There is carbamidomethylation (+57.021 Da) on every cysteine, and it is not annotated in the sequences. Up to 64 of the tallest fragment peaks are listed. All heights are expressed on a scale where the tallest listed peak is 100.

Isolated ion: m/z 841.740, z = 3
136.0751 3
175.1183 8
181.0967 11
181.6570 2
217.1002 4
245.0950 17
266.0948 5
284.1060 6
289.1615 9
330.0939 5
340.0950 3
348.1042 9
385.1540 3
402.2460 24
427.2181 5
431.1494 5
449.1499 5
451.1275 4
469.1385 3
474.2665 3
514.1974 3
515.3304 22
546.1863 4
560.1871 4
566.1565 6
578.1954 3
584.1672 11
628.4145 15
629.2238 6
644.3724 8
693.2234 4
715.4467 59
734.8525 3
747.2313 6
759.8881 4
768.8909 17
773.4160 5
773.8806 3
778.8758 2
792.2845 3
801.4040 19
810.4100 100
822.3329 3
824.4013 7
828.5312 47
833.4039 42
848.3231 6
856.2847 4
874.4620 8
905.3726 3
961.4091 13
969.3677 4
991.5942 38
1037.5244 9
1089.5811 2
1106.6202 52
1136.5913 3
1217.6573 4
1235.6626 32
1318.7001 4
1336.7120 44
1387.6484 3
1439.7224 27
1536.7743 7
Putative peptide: DYAHDM(ox)VLPSLEVYTEGLLADR (fairly confident)
Calculated monoisotopic mass: 2522.1999 Da
Bond coverage: 10 of 21
Taxon: Mycobacterium tuberculosis
Observed mass: 2522.198 Da
Stretches of unproven order: D1-V7, P9-E12, G17-L18, A20-D21
Peak identities: 175.1183 y1, 181.0967 y3++, 474.2665 y4, 644.3724 y6, 773.4160 y7, 874.4620 y8, 1037.5244 y9, 1136.5913 y10, 848.3231 b7, 961.4091 b8, 136.0751 Y immonium

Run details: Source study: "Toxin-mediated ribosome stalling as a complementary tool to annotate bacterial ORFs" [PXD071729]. The sample was taken from Mycobacterium tuberculosis H37Rv. Proteins were digested with trypsin. The experiment used Orbitrap Eclipse as its mass spectrometer.